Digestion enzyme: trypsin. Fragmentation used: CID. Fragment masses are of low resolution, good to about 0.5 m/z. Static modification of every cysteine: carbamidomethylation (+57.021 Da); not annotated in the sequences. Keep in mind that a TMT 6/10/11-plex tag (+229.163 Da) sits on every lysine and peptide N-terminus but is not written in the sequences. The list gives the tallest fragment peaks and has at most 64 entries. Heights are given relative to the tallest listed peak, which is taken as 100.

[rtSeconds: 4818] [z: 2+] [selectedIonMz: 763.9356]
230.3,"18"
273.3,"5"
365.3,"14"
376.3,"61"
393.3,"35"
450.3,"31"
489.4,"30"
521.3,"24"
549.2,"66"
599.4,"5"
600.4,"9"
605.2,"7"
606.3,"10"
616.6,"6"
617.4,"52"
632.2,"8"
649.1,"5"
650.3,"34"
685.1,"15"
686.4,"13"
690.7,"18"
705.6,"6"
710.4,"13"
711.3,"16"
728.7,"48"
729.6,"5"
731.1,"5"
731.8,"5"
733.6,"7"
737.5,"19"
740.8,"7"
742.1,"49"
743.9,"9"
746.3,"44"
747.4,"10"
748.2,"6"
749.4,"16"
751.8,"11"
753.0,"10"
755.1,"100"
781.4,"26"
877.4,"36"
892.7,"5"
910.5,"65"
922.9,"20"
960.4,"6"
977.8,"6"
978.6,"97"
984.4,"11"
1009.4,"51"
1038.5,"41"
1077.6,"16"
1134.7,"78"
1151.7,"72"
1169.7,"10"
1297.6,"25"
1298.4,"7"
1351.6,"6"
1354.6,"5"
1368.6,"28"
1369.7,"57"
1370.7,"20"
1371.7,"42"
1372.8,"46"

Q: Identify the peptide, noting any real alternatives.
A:
1. YGVTMEQIK 99%

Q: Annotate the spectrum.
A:
m/z 755.1: prec-H2O++
m/z 978.6: y6
m/z 1134.7: y8
m/z 1151.7: b8
m/z 549.2: b3
m/z 910.5: b6
m/z 376.3: y1
m/z 617.4: y3
m/z 746.3: y4
m/z 1038.5: b7
m/z 877.4: y5
m/z 393.3: b1
m/z 650.3: b4
m/z 450.3: b2
m/z 489.4: y2
m/z 781.4: b5
m/z 521.3: a3
m/z 1077.6: y7
m/z 365.3: a1
m/z 747.4: y4 M+1
m/z 600.4: y3-NH3
m/z 632.2: b4-H2O
m/z 960.4: y6-H2O
m/z 599.4: y3-H2O
m/z 892.7: b6-H2O

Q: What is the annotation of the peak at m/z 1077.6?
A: You are looking at y7 at m/z 1077.6, which corresponds to the last 7 residues (VTMEQIK), charge 1+.

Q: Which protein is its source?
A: LysM and putative peptidoglycan-binding domain-containing protein 1 (Lysmd1, Q9D0E3), residues 57 to 65; the same sequence is also encoded elsewhere (other genes: 1).